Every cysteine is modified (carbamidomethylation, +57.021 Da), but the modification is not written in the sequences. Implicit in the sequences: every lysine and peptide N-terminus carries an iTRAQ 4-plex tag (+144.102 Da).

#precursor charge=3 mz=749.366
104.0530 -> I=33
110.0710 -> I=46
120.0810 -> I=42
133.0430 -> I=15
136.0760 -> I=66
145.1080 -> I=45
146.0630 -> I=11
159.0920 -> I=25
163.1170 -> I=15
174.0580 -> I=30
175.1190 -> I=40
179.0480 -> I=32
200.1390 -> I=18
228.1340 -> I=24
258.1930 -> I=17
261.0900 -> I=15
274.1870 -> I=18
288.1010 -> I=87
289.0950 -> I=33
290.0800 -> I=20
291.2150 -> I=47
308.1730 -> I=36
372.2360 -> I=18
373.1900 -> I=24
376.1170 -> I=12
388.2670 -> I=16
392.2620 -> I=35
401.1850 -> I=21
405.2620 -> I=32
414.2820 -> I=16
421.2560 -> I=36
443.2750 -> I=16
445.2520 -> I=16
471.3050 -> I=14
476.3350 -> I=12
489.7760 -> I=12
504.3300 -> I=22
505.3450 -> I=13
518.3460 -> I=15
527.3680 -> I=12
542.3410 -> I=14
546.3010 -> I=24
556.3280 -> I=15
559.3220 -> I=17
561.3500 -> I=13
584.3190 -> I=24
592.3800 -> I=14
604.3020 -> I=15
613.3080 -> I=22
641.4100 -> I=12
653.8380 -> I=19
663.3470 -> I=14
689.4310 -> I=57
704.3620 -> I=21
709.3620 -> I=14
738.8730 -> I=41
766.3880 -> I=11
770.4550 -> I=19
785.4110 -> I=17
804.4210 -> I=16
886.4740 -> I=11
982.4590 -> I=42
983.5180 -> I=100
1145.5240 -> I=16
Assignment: VSNTYGTDYVQNLNLLQC
Est. probability: 0.90
Modifications: only the fixed ones; Calculated monoisotopic mass: 2245.0807 Da; Share of listed intensity explained: 21%
Peak assignments: {"133.04": "imm. C(cam)", "136.08": "imm. Y", "145.11": "intact tag", "179.05": "y1+", "289.10": "y2-H2O+", "290.08": "y2-NH3+", "445.25": "b3+", "546.30": "b4+", "709.36": "b5+", "766.39": "b6+", "982.46": "b8+", "1145.52": "b9+"}

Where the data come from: Biological source: Mus musculus. Experimental condition: material: sperm; itraq mix: Cmtm4 knockout and wild type. Proteolysis was carried out with trypsin. The spectra were recorded on Q Exactive.